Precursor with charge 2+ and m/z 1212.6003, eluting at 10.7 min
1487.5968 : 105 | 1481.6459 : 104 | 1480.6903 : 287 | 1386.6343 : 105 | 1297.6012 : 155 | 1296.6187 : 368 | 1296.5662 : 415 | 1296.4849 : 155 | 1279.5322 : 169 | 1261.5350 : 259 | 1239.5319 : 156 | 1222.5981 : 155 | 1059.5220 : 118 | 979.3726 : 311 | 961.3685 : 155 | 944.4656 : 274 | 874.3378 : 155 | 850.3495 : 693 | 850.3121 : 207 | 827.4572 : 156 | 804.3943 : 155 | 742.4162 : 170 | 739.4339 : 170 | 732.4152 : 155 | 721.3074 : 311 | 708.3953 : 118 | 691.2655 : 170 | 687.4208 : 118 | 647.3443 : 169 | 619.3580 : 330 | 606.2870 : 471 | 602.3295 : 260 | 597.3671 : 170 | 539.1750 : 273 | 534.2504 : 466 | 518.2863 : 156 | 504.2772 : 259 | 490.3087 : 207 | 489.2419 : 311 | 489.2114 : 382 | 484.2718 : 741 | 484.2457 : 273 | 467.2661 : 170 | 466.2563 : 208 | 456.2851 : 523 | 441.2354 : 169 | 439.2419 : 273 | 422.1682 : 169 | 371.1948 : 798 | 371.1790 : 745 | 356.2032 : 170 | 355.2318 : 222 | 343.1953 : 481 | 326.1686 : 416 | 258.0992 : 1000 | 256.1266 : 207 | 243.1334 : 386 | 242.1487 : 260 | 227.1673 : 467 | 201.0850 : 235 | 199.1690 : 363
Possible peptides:
#1 GAEILIYPSAIGFLEEDSNEEK, probability 90%
Molecular formula: C108H166N24O39
Calculated mass: 2423.1744 Da
Mass error: +4.8 ppm
Matched intensity: 31%
Bond coverage: 10 of 21
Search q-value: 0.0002
Neutral mass: 2423.186 Da
Fragment matches: {"b4+": 371.1948, "a5+": 456.2851, "b5+": 484.2718, "b6+": 597.3671, "y5+": 606.2870, "y6+": 721.3074, "b7-H2O+": 742.4162, "y7+": 850.3495, "y8-H2O+": 961.3685, "y8+": 979.3726, "y10+": 1239.5319, "y11-NH3+": 1279.5322, "y11+": 1296.5662, "y13+": 1480.6903}

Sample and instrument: Digestion enzyme: trypsin.